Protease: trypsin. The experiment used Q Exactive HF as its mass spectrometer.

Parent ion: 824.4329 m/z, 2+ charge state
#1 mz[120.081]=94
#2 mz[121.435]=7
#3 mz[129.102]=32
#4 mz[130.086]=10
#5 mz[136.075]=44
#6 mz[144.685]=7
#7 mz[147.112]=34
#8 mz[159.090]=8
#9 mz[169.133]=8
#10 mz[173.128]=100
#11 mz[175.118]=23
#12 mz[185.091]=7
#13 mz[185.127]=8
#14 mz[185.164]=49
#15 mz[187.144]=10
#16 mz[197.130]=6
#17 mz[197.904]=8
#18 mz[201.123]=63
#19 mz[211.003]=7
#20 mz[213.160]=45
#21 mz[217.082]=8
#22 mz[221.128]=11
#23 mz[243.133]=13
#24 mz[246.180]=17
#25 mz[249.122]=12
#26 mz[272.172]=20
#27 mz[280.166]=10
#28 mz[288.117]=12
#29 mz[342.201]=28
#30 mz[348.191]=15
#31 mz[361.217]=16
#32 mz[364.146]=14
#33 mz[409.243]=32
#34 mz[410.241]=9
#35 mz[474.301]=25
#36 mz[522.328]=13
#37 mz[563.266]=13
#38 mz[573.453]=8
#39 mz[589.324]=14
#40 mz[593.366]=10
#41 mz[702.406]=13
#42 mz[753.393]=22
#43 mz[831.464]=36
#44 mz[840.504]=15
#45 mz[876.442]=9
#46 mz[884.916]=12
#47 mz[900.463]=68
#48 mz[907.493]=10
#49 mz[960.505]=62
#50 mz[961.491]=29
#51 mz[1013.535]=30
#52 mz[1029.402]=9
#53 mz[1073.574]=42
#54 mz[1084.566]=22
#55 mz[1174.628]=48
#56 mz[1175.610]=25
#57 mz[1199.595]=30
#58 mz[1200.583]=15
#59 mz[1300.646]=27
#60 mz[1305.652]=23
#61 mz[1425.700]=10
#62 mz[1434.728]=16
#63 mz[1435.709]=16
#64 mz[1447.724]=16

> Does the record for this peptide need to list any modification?
Yes - carbamidomethylation on C9.

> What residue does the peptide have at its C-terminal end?
Lysine, symbol K.

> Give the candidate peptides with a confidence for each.
SIFTDALFC(cam)ALYVK
Confidence: fairly high
Alternative assignments: none close

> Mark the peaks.
immonium F	120.081
y1-H2O	129.102
y1-NH3	130.086
immonium Y	136.075
y1	147.112
a2	173.128
int. AL	185.127
b2	201.123
int. TD	217.082
int. FT-CO	221.128
y2	246.180
int. FT	249.122
int. TDA	288.117
b3	348.191
int. FTD	364.146
y3	409.243
y4	522.328
y5	593.366
y6	753.393
y7	900.463
y8	1013.535
y10	1199.595
y11	1300.646
y12	1447.724

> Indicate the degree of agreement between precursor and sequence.
theoretical_mz=824.4262; error=+8.1 ppm.

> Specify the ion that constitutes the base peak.
Identity of m/z 173.128: a2 - the first 2 residues (SI), charge 1+, minus CO.

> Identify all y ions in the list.
y1, y2, y3, y4, y5, y6, y7, y8, y10, y11 and y12.